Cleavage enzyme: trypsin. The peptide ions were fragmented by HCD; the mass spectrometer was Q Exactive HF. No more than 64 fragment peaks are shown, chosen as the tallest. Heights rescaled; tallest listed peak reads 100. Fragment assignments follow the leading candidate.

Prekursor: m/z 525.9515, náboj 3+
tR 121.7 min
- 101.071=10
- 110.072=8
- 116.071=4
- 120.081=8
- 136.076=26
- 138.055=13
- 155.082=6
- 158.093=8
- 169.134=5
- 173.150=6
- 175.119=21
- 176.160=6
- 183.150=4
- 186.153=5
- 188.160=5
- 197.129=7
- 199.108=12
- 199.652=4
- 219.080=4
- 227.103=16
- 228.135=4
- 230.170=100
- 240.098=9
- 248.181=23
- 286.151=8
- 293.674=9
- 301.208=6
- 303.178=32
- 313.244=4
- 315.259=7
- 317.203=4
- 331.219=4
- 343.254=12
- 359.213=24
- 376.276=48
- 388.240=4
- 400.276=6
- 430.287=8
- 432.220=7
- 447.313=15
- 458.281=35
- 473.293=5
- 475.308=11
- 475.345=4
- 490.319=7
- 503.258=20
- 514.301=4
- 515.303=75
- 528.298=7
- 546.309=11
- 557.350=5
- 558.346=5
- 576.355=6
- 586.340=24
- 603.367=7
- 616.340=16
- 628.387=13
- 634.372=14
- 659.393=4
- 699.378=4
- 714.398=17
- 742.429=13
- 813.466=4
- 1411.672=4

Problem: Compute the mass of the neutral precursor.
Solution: 1574.833 Da, calculated as (m/z − 1.00728) × 3.

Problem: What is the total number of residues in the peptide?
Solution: 12 residues long.

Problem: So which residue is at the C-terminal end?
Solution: Arginine, symbol R.

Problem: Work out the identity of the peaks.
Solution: 101.071 is imm Q; 158.093 is y1-NH3; 175.119 is y1; 230.170 is tag ion; 286.151 is y2-NH3; 303.178 is y2; 315.259 is a1; 343.254 is b1; 400.276 is b2; 432.220 is y3; 503.258 is y4; 515.303 is b3; 616.340 is y5; 628.387 is b4; 699.378 is y6-CH4SO; 742.429 is b5; 813.466 is b6

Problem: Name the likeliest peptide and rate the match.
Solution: {"[+229.1629]-IGDINAM[+15.9949]LAEQR": "99%"}

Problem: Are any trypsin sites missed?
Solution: The peptide contains none.

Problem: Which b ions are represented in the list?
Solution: b1, b2, b3, b4, b5 and b6.